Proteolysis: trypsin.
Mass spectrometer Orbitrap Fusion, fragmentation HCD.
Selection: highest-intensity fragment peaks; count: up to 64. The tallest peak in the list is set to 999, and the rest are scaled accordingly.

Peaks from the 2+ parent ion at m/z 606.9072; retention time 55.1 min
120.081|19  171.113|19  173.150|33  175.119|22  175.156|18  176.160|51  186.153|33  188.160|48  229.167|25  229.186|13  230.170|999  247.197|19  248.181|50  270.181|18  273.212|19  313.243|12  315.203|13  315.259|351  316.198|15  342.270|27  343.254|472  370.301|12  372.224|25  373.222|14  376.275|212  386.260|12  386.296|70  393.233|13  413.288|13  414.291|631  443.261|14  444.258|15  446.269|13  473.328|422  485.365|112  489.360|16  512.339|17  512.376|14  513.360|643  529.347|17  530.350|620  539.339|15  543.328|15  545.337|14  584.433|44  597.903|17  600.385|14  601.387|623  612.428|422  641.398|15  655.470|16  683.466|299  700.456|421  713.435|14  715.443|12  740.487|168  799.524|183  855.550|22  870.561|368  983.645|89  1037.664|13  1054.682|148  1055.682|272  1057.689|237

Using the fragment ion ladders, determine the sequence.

The 2+ precursor at m/z 606.9072 corresponds to a neutral mass of 1211.800 Da.

y ions read from the C-terminal end; the starting point is water plus a proton (19.018):
y1 376.275: +357.257 = K(+229.16)
y2 473.328: +97.053 = P
y3 530.350: +57.022 = G
y4 601.387: +71.037 = A
y5 700.456: +99.069 = V
y6 799.524: +99.068 = V
y7 870.561: +71.037 = A
Remainder from the last y ion to MH+: 342.25 = L/I with the terminal +229.16

b ladder, read from the N-terminal end, beginning with a proton (1.007):
b1 343.254: +342.247 = L/I with the terminal +229.16
b2 414.291: +71.037 = A
b3 513.360: +99.069 = V
b4 612.428: +99.068 = V
b5 683.466: +71.038 = A
b6 740.487: +57.021 = G
Mass difference, last b ion to MH+ minus H2O: 454.31 = tentatively K(+229.16) + P, order unknown

Result: (tmt)-IAVVAGPK(tmt), 1211.801 Da (calculated). The mass differences alone cannot distinguish L from I.

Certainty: 0.99
Ion assignments: 376.275 y1, 473.328 y2, 530.350 y3, 601.387 y4, 700.456 y5, 799.524 y6, 870.561 y7, 343.254 b1, 414.291 b2, 513.360 b3, 612.428 b4, 683.466 b5, 740.487 b6, 512.339 y3-H2O, 315.259 a1, 386.296 a2, 485.365 a3, 584.433 a4, 655.470 a5, 597.903 prec-H2O++, 171.113 int(AV), 270.181 int(AVV), 230.170 whole tag